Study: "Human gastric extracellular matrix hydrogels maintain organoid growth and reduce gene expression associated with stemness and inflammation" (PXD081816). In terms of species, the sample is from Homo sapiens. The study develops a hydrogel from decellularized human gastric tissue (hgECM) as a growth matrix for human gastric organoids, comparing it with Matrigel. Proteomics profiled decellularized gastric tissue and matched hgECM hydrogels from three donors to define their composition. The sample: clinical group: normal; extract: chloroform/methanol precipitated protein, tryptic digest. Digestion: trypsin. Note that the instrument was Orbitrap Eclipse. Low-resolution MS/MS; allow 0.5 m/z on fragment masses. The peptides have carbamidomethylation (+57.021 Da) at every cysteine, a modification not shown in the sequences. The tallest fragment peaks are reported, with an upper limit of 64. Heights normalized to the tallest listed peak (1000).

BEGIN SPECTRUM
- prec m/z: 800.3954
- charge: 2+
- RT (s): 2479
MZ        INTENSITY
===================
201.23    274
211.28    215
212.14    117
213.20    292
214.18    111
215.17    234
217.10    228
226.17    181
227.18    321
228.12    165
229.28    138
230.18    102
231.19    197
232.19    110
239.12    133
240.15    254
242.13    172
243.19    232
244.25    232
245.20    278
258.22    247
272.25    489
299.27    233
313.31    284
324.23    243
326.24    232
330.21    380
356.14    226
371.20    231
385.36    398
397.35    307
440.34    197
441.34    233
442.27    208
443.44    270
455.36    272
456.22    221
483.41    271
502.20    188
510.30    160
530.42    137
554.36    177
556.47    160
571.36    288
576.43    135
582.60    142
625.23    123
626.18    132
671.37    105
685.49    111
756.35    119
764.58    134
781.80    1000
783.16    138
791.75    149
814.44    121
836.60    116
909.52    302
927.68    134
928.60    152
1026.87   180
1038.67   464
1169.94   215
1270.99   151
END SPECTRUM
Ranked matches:
1) AEETMEQPLWIPR - 99%
Modified residues: none | Calculated mass: 1598.7763 Da | Error: -0.0 ppm | Cleavages seen: 8 of 12 | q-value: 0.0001 | Protein: Platelet-activating factor acetylhydrolase 2, cytoplasmic (PAFAH2, Q99487)
Matched peaks: 272.25 is y2+ | 385.36 is y3+ | 571.36 is y4+ | 781.80 is y6+ | 909.52 is y7+ | 455.36 is y7++ | 1038.67 is y8+ | 201.23 is b2+ | 330.21 is b3+ | 554.36 is y4-NH3+ | 791.75 is precursor-H2O++